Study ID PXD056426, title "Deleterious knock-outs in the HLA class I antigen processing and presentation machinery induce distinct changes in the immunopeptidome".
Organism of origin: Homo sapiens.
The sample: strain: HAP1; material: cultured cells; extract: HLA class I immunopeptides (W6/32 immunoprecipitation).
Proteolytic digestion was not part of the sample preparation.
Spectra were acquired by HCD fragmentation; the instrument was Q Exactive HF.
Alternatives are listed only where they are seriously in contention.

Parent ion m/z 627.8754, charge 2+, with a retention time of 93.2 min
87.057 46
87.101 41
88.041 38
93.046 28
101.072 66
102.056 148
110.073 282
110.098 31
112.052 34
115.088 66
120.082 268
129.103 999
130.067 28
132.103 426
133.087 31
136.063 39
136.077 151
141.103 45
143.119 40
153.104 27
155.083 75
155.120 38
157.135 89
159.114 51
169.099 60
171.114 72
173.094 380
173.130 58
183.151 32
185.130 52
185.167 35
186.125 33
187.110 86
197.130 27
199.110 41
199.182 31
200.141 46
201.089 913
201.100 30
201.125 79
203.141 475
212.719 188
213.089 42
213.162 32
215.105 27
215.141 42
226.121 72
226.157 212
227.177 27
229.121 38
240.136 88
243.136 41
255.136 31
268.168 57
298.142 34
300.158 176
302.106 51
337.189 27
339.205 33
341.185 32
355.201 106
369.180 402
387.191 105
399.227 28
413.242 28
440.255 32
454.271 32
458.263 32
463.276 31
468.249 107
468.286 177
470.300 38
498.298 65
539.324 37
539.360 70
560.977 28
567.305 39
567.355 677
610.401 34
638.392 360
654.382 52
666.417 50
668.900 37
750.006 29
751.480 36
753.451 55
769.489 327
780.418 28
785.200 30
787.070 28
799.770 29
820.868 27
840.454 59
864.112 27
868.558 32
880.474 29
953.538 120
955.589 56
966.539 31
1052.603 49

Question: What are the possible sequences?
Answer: AEVSVPKELVAL [very high, 99%]

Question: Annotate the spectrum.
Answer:
| m/z | ion |
|---|---|
| 102.056 | imm(E) |
| 132.103 | y1 |
| 173.094 | a2 |
| 185.130 | y2-H2O |
| 201.089 | b2 |
| 203.141 | y2 |
| 300.158 | b3 |
| 337.189 | internal PKE-H2O |
| 355.201 | internal PKE |
| 369.180 | b4-H2O |
| 387.191 | b4 |
| 413.242 | internal ELVA |
| 454.271 | internal VPKE |
| 468.249 | b5-H2O |
| 468.286 | internal PKEL |
| 470.300 | internal KELV |
| 567.355 | internal PKELV |
| 638.392 | internal PKELVA |
| 751.480 | y7-H2O |
| 769.489 | y7 |
| 840.454 | b8 |
| 868.558 | y8 |
| 953.538 | b9 |
| 955.589 | y9 |
| 1052.603 | b10 |

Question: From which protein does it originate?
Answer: Leukotriene A-4 hydrolase (LTA4H, P09960), residues 159 to 170.